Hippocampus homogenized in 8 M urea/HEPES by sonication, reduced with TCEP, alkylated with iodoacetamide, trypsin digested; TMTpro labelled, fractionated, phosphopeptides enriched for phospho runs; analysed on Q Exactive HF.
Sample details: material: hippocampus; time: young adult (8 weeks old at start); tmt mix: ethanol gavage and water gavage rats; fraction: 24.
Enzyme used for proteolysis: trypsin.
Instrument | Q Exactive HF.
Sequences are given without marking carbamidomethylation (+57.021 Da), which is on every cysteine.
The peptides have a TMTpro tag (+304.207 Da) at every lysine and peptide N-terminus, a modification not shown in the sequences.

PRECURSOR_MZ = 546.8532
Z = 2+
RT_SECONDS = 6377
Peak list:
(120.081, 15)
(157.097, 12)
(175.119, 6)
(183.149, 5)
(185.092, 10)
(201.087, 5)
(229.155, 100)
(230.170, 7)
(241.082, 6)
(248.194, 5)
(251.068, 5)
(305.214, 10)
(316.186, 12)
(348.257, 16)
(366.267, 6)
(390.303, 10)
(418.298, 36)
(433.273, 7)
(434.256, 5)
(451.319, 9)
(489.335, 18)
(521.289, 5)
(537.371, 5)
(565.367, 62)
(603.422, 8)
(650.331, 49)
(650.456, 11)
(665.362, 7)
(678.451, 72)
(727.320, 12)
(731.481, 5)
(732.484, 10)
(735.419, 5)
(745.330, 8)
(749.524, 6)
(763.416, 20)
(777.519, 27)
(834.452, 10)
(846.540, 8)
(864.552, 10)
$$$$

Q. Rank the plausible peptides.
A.
#1 LFLVSPL, 85%
#2 IFLVSPI, 10%
These differ only by I and L, which have the same mass.

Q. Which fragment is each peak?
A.
immonium F 120.081
int(SP-CO) 157.097
int(SP) 185.092
y2 229.155
intact tag 305.214
y3 316.186
a1 390.303
b1 418.298
a2 537.371
b2 565.367
a3 650.456
b3 678.451
a4 749.524
b4 777.519
b5-H2O 846.540
b5 864.552

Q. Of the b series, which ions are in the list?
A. b1, b2, b3, b4 and b5.

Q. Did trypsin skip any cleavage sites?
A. None present.